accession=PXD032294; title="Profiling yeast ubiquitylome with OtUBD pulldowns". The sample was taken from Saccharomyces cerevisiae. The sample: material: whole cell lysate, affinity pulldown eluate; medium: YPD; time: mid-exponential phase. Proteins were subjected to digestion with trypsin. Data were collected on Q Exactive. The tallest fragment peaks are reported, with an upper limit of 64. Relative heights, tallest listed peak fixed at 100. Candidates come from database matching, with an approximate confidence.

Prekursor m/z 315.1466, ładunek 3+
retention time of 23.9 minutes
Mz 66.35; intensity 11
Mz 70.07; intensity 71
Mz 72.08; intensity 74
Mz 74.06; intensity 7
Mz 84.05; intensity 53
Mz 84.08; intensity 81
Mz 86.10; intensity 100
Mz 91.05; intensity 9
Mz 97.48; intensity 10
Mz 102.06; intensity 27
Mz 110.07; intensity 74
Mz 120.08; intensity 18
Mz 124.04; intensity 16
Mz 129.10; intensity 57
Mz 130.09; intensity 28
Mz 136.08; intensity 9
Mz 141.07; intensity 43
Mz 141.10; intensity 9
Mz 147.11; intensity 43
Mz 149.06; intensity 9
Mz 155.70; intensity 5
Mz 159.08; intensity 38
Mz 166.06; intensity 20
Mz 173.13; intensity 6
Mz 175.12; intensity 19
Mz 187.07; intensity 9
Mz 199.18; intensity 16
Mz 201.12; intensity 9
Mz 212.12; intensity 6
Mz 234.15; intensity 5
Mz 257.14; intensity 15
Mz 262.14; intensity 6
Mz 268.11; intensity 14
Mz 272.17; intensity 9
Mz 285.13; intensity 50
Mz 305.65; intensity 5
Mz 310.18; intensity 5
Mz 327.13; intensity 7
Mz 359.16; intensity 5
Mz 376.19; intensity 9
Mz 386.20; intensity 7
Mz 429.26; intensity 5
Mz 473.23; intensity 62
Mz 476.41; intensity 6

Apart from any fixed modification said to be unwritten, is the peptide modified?
No modifications to list.

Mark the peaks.
y1 +K 147.11
y1 2+ 74.06
y2 +D 262.14
y4 +PN 473.23
y5 2+ +H 305.65
b2 +GE 187.07
y1-H2O 129.10
y1-NH3 130.09
y3-NH3 359.16
a2 159.08
int PND 327.13
P immonium 70.07
E-H2O immonium 84.05
K-NH3 immonium 84.08
E immonium 102.06
H immonium 110.07
F immonium 120.08

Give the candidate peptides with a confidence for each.
1) GEFHPNDK [0.99]